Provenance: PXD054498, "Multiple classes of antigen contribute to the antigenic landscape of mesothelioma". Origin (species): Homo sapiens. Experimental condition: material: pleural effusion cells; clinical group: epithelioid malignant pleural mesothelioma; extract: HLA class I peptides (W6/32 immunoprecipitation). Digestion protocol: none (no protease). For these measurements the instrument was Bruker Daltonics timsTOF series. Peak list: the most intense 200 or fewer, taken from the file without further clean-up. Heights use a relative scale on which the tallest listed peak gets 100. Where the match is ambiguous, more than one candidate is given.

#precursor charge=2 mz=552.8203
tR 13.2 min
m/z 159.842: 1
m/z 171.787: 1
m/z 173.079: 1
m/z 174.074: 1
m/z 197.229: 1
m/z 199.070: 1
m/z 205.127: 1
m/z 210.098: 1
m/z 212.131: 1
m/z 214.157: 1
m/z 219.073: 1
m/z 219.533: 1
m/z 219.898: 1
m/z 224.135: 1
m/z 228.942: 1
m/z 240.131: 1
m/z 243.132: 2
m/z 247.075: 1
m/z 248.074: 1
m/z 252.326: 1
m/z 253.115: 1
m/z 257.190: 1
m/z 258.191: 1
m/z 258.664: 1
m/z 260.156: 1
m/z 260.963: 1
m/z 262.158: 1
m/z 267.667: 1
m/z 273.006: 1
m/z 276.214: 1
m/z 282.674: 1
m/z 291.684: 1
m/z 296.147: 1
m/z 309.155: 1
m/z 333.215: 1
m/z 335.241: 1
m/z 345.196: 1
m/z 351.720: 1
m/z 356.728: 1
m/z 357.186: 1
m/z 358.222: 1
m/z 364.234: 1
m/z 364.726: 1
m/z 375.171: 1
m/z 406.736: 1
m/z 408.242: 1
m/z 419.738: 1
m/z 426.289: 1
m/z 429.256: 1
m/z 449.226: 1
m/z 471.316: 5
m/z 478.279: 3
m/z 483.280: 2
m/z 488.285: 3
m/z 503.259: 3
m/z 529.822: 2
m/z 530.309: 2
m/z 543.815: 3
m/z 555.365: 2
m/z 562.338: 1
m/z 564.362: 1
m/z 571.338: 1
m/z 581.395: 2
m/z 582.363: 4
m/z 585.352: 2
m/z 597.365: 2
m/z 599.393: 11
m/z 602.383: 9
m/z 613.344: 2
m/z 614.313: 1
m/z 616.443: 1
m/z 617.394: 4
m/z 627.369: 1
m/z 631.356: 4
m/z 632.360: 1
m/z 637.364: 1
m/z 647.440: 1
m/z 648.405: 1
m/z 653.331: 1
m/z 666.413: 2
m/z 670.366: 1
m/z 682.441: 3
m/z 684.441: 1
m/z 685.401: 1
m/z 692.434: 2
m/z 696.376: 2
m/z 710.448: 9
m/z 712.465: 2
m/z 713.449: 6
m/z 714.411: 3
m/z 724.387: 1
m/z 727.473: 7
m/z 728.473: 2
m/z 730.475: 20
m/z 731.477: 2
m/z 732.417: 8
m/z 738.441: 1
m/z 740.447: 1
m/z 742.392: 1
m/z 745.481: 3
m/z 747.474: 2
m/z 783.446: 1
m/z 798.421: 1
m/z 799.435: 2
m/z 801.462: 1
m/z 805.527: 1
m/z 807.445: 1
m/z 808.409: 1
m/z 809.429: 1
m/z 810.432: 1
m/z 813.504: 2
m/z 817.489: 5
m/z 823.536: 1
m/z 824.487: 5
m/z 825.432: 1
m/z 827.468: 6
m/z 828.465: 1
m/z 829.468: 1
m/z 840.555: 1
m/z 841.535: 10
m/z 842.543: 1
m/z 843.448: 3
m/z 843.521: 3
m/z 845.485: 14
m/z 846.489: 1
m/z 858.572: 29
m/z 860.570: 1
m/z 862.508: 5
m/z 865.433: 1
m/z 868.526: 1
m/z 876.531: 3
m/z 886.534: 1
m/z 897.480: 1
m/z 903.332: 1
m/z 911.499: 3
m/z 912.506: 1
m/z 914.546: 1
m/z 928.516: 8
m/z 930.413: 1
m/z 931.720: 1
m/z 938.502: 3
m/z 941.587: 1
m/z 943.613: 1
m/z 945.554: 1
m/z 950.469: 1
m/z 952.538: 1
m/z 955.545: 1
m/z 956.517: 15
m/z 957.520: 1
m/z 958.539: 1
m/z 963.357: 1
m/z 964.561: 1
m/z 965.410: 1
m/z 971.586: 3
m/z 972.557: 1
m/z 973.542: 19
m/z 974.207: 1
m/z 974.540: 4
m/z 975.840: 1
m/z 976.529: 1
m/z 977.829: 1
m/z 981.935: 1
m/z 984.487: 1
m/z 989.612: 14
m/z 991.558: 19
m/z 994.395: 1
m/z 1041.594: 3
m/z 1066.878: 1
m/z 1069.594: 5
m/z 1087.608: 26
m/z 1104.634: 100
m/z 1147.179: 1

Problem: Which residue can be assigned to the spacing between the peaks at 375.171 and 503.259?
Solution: A gap of 128.088 fits lysine (K), residue mass 128.095.

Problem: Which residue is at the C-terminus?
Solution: Leucine or isoleucine, written L/I.

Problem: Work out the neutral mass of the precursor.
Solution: Using (m/z − 1.00728) × 2, the mass is 1103.626 Da.

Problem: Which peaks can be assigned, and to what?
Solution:
260.16	y2 +QL
602.38	y5 +KTL
730.48	y6 +K
858.57	y7 +K
989.61	y8 +M
247.08	b2 +DM
375.17	b3 +K
503.26	b4 +K
631.36	b5 +K
845.49	b7 +TL
973.54	b8 +Q
243.13	y2-17
585.35	y5-17
712.47	y6-18
713.45	y6-17
840.56	y7-18
613.34	b5-18
827.47	b7-18
956.52	b8-17
817.49	a7
945.55	a8
543.82	parent-18^2
1104.63	parent
248.07	b2 M+1
632.36	b5 M+1
731.48	y6 M+1
828.47	b7-18 M+1
829.47	b7-18 M+2
846.49	b7 M+1
957.52	b8-17 M+1
974.54	b8 M+1

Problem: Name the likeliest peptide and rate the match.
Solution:
#1 DMKKKTLQL | 99%

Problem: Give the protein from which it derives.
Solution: Dedicator of cytokinesis protein 8 (DOCK8, Q8NF50), residues 1951 to 1959.

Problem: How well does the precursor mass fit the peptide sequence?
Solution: The theoretical m/z is 552.8259, which gives an error of -10.1 ppm.

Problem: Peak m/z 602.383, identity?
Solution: It is y5 at m/z 602.383: the last 5 residues (KTLQL), charge 1+.